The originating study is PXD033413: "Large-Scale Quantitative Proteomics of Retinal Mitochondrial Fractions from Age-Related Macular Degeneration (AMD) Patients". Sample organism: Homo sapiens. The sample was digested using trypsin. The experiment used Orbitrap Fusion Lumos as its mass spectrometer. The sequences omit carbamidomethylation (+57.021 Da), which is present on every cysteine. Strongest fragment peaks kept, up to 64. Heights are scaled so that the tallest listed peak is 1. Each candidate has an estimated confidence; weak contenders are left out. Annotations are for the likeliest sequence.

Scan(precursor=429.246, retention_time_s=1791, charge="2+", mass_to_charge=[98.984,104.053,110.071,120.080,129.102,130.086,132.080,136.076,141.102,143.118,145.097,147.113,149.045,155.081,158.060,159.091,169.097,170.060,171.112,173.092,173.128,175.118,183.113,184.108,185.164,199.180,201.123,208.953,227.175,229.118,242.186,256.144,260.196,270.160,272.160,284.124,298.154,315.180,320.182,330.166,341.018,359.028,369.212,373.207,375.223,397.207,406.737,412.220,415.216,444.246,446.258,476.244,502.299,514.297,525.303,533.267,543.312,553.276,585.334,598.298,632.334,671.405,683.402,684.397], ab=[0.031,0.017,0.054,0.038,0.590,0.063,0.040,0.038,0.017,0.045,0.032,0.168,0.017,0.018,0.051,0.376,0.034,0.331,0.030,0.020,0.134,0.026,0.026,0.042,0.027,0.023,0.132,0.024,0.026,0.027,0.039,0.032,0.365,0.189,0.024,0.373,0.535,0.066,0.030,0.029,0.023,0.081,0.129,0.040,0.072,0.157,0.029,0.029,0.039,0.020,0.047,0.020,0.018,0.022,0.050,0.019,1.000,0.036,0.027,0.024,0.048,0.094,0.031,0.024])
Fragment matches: 129.10 = y1-H2O, 130.09 = y1-NH3, 141.10 = internal-PA-CO, 147.11 = y1, 159.09 = imm(W), 169.10 = internal-PA, 201.12 = internal-DL-CO, 229.12 = internal-DL, 242.19 = y2-H2O, 260.20 = y2, 272.16 = y5++, 284.12 = internal-PAD, 298.15 = b2-NH3, 315.18 = b2, 375.22 = y3, 397.21 = internal-PADL, 412.22 = internal-KPAD, 446.26 = y4, 525.30 = y5-H2O, 543.31 = y5, 598.30 = b5, 671.41 = y6
Matches:
1. WKPADLK | 99%
PTMs: none
Formula: C41H64N10O10
Calculated mass: 856.4807 Da
Bond coverage: 6 of 6
Species: Homo sapiens
Observed mass: 856.477 Da
Order taken from the database: none